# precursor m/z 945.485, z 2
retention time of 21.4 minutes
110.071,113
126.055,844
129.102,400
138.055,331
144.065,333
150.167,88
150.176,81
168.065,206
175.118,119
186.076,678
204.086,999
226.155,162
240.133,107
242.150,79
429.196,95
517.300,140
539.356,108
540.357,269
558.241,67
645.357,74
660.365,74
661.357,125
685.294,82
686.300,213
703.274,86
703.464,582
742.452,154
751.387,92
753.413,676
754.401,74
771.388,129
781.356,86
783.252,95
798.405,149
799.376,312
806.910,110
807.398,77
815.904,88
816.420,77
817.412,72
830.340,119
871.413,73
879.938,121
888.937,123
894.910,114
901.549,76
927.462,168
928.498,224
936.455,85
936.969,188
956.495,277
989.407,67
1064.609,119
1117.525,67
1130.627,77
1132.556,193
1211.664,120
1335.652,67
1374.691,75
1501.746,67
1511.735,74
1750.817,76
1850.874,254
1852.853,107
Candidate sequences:
* KEEEYFYKKQKEQL, probability 90%
Modified residues: none
Elemental formula: C87H132N20O27
Bonds covered: 9 of 13
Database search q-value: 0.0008
From protein: ATP synthase F1 subunit epsilon (LOC103517300, A0A1S3DF84)
Species: Diaphorina citri
Observed mass: 1888.955 Da
Peak annotations:
240.13 → b2-H2O
242.15 → y2-H2O
517.30 → y4
645.36 → y5
751.39 → b11++
806.91 → b12-H2O++
807.40 → b12-NH3++
815.90 → b12++
871.41 → b13-NH3++
879.94 → b13++
901.55 → y7
936.97 → parent-NH3++
989.41 → b7
1064.61 → y8
1117.53 → b8
1211.66 → y9
1501.75 → b11

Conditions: The biological material was derived from Diaphorina citri. Take into account that no protease digestion was applied to these peptides. Data were collected on Orbitrap Fusion Lumos.